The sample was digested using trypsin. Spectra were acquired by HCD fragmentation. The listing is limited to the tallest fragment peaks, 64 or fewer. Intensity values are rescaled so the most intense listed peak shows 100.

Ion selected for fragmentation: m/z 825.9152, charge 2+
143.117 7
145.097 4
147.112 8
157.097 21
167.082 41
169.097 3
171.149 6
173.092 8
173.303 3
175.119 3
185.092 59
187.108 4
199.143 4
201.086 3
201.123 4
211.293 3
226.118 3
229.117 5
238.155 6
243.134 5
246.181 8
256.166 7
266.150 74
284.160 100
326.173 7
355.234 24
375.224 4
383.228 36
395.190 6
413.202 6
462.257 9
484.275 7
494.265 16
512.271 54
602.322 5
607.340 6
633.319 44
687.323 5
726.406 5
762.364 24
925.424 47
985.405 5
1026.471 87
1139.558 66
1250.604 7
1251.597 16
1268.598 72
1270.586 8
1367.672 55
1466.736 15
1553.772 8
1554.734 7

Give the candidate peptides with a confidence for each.
PSVVEITYEGNSEVK
How sure: very strong, 99%

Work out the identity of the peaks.
147.112 (y1+); 157.097 (a2+); 167.082 (b2-H2O+); 169.097 (internal-SV-H2O); 171.149 (internal-VV-CO); 185.092 (b2+); 187.108 (internal-SV); 199.143 (internal-VV); 201.123 (internal-VE-CO); 229.117 (internal-VE); 243.134 (internal-EI); 246.181 (y2+); 256.166 (a3+); 266.150 (b3-H2O+); 284.160 (b3+); 355.234 (a4+); 375.224 (y3+); 383.228 (b4+); 462.257 (y4+); 484.275 (a5+); 494.265 (b5-H2O+); 512.271 (b5+); 607.340 (b6-H2O+); 633.319 (y6+); 726.406 (b7+); 762.364 (y7+); 925.424 (y8+); 1026.471 (y9+); 1139.558 (y10+); 1268.598 (y11+); 1367.672 (y12+); 1466.736 (y13+); 1553.772 (y14+)

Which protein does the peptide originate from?
Outer membrane protein assembly factor BamA (B9G79_11370, A0A1Z3N9I4, Bdellovibrio bacteriovorus), residues 120 to 134 (shared; other genes: 1).